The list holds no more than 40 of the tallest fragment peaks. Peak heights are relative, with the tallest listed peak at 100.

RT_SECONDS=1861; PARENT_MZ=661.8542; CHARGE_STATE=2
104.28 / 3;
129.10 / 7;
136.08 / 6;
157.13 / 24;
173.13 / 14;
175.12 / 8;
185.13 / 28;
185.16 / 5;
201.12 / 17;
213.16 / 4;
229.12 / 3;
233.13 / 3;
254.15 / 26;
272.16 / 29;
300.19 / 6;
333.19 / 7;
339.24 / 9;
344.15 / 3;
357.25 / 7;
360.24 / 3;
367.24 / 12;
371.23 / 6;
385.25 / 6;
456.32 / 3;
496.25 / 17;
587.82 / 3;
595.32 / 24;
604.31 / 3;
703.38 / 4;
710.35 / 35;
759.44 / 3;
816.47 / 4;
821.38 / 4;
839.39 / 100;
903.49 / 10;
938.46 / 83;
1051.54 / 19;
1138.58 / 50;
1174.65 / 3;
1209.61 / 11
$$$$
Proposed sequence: LASLVEDVYSAR, high, 99%
Formula: C58H95N15O20 | Calculated mass: 1321.6878 Da | Precursor error: +4.6 ppm | Explained intensity: 89% | Bond coverage: 10 of 11 | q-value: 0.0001 | Source protein: Flagellar biosynthesis protein FlhF (SAMN02745219_01568, A0A1M6FVQ5) | Location: 209-220 | Observed mass: 1321.694 Da
Peak identities: immonium Y 136.08, a_2 157.13, internal-SL-CO 173.13, y_1 175.12, b_2 185.13, internal-SL 201.12, internal-LV 213.16, internal-VE 229.12, b_3-H2O 254.15, b_3 272.16, internal-SLV 300.19, y_3 333.19, internal-VED 344.15, a_4 357.25, b_4-H2O 367.24, internal-ASLV 371.23, b_4 385.25, y_4 496.25, y_5 595.32, y_6 710.35, y_7-H2O 821.38, y_7 839.39, y_8 938.46, y_9 1051.54, y_10 1138.58, y_11 1209.61

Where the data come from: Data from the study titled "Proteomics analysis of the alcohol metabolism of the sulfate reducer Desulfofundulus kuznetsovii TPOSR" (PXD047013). Species: Desulfofundulus sp. TPOSR. Experimental condition: strain: TPOSR (DSM 110707); genome: GCF_011393055.1; material: cells; treatment: lactate (20 mM) as electron donor; time: mid-exponential phase. The proteins underwent trypsin digestion. Spectra were recorded on Orbitrap Exploris 480 using HCD fragmentation.